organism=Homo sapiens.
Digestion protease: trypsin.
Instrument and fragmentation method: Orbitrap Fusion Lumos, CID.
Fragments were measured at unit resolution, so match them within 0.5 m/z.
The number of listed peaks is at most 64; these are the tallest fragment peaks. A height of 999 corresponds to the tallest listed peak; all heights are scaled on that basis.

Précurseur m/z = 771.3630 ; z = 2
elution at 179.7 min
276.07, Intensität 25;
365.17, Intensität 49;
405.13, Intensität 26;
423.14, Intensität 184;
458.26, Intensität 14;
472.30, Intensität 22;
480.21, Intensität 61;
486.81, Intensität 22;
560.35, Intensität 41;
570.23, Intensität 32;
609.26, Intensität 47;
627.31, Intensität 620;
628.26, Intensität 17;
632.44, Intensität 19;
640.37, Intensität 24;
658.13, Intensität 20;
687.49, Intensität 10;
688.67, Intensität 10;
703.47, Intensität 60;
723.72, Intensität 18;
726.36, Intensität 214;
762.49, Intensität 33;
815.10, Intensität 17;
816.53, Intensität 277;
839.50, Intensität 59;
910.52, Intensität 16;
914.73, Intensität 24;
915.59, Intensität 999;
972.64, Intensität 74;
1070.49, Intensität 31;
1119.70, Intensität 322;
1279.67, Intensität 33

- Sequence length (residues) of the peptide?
  Residues: 11.

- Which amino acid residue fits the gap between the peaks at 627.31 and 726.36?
  Difference 99.05, in line with valine (V) (residue mass 99.07).

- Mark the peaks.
  423.14 [y3], 570.23 [y4], 627.31 [y5], 726.36 [y6], 839.50 [y7], 1070.49 [y9], 472.30 [b2], 632.44 [b3], 703.47 [b4], 816.53 [b5], 915.59 [b6], 972.64 [b7], 1119.70 [b8], 1279.67 [b9], 405.13 [y3-H2O], 609.26 [y5-H2O], 762.49 [p-H2O++], 628.26 [y5 iso1]

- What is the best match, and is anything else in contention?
  (+229.16)-EIC(+57.02)ALVGFC(+57.02)DE, probability 0.99